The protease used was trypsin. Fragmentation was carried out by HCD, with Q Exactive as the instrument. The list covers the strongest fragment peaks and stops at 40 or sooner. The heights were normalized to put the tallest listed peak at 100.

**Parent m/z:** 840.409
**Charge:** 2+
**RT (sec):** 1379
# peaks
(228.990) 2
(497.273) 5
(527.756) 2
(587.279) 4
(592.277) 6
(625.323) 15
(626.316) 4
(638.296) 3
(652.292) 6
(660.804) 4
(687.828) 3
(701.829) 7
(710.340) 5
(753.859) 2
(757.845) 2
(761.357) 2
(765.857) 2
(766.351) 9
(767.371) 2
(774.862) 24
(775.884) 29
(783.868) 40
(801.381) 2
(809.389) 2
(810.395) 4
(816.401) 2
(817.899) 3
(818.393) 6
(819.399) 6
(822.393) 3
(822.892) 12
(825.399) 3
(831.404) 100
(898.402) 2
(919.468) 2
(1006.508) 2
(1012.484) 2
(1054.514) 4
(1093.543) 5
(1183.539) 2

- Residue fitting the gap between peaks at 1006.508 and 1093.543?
  The gap equals 87.035 and corresponds to serine (S), which has a residue mass of 87.032.

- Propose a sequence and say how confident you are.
  ETAERSSHREHVEL [very strong, 99%]

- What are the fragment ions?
  497.273 (y4) | 626.316 (y5) | 919.468 (y7) | 1006.508 (y8) | 1093.543 (y9) | 625.323 (y10 2+) | 775.884 (y13 2+) | 587.279 (b5) | 898.402 (b8) | 1054.514 (b9) | 527.756 (b9 2+) | 1183.539 (b10) | 592.277 (b10 2+) | 660.804 (b11 2+) | 710.340 (b12 2+) | 774.862 (b13 2+) | 767.371 (y13-NH3 2+) | 652.292 (b11-NH3 2+) | 701.829 (b12-NH3 2+) | 765.857 (b13-H2O 2+) | 766.351 (b13-NH3 2+) | 831.404 (p-H2O 2+)

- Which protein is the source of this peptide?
  Liver carboxylesterase 1 (Ces1, Q8VCC2), residues 552 to 565.

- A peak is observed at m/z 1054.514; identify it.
  m/z: 1054.514 | Ion: b9 | Description: the first 9 residues (ETAERSSHR), charge 1+

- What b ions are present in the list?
  b5, b8, b9, b10, b11, b12 and b13.